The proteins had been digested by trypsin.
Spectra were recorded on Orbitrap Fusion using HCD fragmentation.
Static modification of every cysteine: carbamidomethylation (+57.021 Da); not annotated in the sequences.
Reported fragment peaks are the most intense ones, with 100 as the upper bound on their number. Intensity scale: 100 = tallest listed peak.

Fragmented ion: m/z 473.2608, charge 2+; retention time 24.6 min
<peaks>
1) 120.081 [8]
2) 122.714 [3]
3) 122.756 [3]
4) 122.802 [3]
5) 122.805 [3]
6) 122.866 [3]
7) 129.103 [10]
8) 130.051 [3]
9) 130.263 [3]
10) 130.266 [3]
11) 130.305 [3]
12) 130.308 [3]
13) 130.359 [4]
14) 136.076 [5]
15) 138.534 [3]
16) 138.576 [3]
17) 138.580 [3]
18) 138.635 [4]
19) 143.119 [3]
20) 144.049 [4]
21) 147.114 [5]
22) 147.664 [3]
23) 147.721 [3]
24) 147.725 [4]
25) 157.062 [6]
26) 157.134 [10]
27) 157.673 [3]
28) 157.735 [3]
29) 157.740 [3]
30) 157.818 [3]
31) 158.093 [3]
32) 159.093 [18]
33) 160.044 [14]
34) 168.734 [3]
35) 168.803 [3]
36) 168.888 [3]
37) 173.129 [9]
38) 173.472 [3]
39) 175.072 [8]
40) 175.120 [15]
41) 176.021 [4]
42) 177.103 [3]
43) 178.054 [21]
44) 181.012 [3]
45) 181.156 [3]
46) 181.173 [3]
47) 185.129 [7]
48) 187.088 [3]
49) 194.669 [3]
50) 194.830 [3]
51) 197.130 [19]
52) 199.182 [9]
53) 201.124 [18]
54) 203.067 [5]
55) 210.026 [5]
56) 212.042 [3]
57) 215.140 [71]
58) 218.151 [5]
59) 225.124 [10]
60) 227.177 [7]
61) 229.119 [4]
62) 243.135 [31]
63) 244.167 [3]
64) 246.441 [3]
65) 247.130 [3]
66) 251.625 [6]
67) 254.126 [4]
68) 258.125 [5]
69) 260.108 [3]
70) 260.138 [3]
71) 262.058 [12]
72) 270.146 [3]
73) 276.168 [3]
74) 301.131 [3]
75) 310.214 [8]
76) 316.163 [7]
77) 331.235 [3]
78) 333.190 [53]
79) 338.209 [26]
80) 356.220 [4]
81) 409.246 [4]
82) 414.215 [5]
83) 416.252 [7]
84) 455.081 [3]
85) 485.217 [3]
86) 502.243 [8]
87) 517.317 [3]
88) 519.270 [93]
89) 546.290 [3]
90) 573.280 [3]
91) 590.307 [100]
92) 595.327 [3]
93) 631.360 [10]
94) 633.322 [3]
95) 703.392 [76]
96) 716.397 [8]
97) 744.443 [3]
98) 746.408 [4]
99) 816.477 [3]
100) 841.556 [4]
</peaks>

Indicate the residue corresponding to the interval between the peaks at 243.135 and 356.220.
The step is 113.085; leucine or isoleucine (L/I) has residue mass 113.084 and matches it.

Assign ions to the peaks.
y1 +R = 175.120 | y2 +T = 276.168 | y3 +G = 333.190 | y4 +W = 519.270 | y4^2+ = 260.138 | y5 +A = 590.307 | y6 +L = 703.392 | y7 +L = 816.477 | b2 +EL = 243.135 | b3 +L = 356.220 | y1-NH3 = 158.093 | y3-NH3 = 316.163 | y4-NH3 = 502.243 | y4-NH3^2+ = 251.625 | y5-NH3 = 573.280 | b2-H2O = 225.124 | b3-H2O = 338.209 | b4-H2O = 409.246 | b5-H2O = 595.327 | a2 = 215.140 | internal-LA-CO = 157.134 | internal-LA = 185.129 | internal-LL-CO = 199.182 | internal-LL = 227.177 | internal-AW = 258.125 | imm W = 159.093

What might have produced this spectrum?
ELLAWGTR
Confidence: confident
Alternative assignments: -

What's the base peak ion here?
m/z 590.307, ion y5, the last 5 residues (AWGTR), charge 1+.